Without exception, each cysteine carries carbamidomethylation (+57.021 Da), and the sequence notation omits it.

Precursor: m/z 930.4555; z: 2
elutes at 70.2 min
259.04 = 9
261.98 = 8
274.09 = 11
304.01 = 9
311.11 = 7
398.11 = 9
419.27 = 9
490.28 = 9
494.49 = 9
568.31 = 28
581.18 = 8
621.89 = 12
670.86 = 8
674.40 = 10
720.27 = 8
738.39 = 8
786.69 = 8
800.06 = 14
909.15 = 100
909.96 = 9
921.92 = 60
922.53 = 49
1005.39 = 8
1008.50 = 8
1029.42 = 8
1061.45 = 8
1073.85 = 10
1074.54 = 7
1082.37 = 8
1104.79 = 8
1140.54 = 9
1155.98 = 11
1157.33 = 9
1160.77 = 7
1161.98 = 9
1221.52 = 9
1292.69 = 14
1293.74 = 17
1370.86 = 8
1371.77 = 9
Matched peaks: none made
Sequence: no peptide assigned

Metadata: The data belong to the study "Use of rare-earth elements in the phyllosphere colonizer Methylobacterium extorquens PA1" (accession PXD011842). Organism(s): Methylorubrum extorquens PA1. The sample: strain: PA1; material: bacterial cells. For digestion, trypsin was used. Instrument: Orbitrap Fusion; fragmentation: HCD. The fragment scans are low resolution (about ±0.5 m/z).